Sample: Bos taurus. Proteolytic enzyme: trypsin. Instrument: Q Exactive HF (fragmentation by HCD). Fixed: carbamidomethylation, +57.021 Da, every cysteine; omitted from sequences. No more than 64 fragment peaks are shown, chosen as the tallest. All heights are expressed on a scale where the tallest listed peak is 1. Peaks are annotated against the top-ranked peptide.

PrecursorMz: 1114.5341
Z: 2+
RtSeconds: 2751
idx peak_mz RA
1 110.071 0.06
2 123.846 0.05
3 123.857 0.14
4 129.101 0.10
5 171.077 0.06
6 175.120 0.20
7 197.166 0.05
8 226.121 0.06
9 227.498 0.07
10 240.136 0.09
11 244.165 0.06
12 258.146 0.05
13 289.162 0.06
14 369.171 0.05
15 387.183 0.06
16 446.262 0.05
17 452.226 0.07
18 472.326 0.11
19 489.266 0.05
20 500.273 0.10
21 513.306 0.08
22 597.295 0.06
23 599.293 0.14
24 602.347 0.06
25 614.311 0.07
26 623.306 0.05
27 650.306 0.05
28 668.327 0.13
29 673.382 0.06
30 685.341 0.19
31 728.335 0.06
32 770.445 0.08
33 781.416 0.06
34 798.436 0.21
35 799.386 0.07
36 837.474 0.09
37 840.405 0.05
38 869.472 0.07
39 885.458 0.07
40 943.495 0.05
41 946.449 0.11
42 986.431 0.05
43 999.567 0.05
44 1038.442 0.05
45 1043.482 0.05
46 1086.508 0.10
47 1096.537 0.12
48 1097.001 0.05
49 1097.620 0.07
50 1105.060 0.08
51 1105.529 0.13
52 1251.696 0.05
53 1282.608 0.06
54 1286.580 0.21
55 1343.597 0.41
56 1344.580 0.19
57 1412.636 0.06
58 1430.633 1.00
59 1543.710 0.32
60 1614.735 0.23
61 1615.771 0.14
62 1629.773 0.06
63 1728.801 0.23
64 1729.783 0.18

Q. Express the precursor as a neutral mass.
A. Neutral mass = 2 × (m/z − 1.00728) = 2227.054 Da.

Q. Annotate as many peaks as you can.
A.
ion	m/z
y1	175.12
b2-H2O	240.14
b2	258.15
y2	289.16
b3-H2O	369.17
b3	387.18
y3	452.23
b4	500.27
b5-NH3	597.30
y4	599.29
b5	614.31
b6-NH3	668.33
b6	685.34
y5	728.34
a7	770.45
b7-NH3	781.42
b7	798.44
y6	799.39
b8	885.46
y7	946.45
precursor-H2O++	1105.53
b12	1282.61
y10	1286.58
y11	1343.60
y12-H2O	1412.64
y12	1430.63
y13	1543.71
y14	1614.74
b15	1629.77
y15	1728.80

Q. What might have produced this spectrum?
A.
- KEELNAISGPNEFAEFYNR (confidence 0.99)

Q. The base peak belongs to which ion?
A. m/z 1430.633 is due to y12, that is, the last 12 residues (SGPNEFAEFYNR), charge 1+.

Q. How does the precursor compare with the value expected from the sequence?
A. Theoretical m/z 1114.5346; mass error -0.4 ppm.

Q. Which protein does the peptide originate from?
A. Splicing factor 3a subunit 3 (SF3A3, Q3SWY7), residues 69 to 87.